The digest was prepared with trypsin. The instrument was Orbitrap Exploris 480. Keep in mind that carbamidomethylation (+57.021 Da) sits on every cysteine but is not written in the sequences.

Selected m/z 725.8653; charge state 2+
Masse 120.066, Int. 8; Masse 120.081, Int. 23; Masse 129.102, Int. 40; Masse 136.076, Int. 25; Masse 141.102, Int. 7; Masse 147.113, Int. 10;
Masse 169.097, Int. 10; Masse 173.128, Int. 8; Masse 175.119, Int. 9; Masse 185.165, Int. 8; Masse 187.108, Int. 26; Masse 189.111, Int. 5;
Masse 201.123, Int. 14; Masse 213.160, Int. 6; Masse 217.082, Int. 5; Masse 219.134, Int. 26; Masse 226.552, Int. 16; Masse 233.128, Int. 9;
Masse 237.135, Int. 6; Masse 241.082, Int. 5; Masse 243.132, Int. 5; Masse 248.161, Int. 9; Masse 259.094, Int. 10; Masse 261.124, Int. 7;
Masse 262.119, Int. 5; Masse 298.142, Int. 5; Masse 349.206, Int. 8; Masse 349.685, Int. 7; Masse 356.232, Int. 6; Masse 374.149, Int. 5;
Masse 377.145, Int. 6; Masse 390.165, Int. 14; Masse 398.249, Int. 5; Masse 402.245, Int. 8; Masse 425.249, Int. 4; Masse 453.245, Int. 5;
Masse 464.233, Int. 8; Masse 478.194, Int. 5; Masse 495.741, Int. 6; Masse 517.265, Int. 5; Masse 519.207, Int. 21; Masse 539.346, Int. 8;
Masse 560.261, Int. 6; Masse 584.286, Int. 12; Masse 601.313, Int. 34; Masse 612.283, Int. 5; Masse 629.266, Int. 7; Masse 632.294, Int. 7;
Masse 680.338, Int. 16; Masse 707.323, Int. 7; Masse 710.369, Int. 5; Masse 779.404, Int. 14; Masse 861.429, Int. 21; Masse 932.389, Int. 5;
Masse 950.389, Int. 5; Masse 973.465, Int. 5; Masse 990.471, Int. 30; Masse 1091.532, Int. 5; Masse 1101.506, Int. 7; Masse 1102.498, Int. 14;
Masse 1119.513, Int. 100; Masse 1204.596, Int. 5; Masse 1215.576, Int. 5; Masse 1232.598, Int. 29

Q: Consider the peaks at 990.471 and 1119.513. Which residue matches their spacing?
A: A difference of 129.042 is observed; it matches glutamate (E), residue mass 129.043.

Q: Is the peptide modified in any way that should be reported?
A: No, none to report.

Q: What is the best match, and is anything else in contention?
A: KVQNMPYEEIVT (0.99)

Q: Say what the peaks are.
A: 120.066 y1; 219.134 y2; 356.232 b3; 601.313 b5; 349.685 b6(2+); 861.429 b7; 990.471 b8; 495.741 b8(2+); 1119.513 b9; 560.261 b9(2+); 1232.598 b10; 201.123 y2-H2O; 453.245 b4-NH3; 584.286 b5-NH3; 1101.506 b9-H2O; 1102.498 b9-NH3; 1215.576 b10-NH3; 1204.596 a10; 185.165 IV-CO internal; 213.160 IV internal; 233.128 PY-CO internal; 241.082 EE-H2O internal; 243.132 EI internal; 259.094 EE internal; 261.124 PY internal; 374.149 QNM internal; 390.165 PYE internal; 519.207 PYEE internal; 632.294 PYEEI internal; 136.076 imm. Y